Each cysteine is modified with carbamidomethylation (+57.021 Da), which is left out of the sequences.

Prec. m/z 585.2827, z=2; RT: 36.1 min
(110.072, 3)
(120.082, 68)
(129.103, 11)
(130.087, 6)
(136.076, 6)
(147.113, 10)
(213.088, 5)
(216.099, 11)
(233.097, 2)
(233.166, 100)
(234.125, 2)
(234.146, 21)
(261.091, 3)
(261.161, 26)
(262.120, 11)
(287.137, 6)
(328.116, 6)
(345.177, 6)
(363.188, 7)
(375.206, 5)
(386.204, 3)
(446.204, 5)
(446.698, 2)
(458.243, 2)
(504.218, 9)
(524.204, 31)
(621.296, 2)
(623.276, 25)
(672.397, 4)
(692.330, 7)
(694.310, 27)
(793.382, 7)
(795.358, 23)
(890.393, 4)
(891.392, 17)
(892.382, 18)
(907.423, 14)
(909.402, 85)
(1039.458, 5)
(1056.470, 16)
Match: LFN(+0.98)TAVCESK
Confidence: 99%
Mods: deamidation on N3; Chemical formula: C50H80N12O18S; Matched intensity: 64%; Cleavages seen: 5 of 9; Species: Homo sapiens; Order taken from the database: N3-C7
Identified fragments:
  147.11 y1
  234.15 y2
  363.19 y3
  909.40 y8
  1056.47 y9
  261.16 b2
  129.10 y1-H2O
  130.09 y1-NH3
  345.18 y3-H2O
  891.39 y8-H2O
  892.38 y8-NH3
  446.20 y8-H2O 2+
  233.17 a2
  120.08 immonium F

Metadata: Species sampled: Homo sapiens. The proteins underwent trypsin digestion. MS2 fragmentation method: HCD.